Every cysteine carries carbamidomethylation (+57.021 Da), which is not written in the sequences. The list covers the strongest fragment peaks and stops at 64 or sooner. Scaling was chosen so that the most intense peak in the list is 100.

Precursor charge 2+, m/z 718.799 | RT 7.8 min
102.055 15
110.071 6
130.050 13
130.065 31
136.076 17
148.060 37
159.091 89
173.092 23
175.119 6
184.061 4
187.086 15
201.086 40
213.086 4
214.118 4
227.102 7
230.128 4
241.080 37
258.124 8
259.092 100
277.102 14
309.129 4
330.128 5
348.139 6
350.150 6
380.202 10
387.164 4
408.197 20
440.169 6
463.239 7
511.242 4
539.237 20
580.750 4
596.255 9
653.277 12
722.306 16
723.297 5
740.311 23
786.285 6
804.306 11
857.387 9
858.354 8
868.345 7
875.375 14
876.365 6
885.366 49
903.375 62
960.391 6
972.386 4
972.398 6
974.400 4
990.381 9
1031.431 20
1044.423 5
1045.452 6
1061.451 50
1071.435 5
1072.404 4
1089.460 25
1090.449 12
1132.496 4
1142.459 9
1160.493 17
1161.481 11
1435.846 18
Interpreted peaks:
- imm. E, 102.055
- imm. H, 110.071
- y1-H2O+, 130.050
- imm. Y, 136.076
- y1+, 148.060
- imm. W, 159.091
- internal-AE-CO, 173.092
- internal-AE, 201.086
- b2+, 214.118
- internal-WA-CO, 230.128
- internal-WA, 258.124
- y2-H2O+, 259.092
- y2+, 277.102
- internal-NGH, 309.129
- y3-H2O+, 330.128
- y3+, 348.139
- internal-YW, 350.150
- a4+, 380.202
- internal-WAE, 387.164
- b4+, 408.197
- internal-NGHM, 440.169
- a5+, 511.242
- b5+, 539.237
- b11++, 580.750
- b6+, 596.255
- b7+, 653.277
- b8-H2O+, 722.306
- b8+, 740.311
- a9+, 875.375
- b9-H2O+, 885.366
- b9+, 903.375
- a10+, 1061.451
- b10-H2O+, 1071.435
- b10+, 1089.460
- a11+, 1132.496
- b11+, 1160.493
Likeliest peptide: VNGHMGGSYWAEE, 99%
Molecular formula: C62H85N17O21S; Theoretical neutral mass: 1435.5827 Da; Explained intensity: 73%; Bond coverage: 10 of 12; Neutral mass: 1435.583 Da

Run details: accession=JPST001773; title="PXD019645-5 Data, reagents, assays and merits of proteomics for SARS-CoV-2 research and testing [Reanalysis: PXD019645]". Proteins were subjected to digestion with trypsin. Spectra from Orbitrap Fusion Lumos.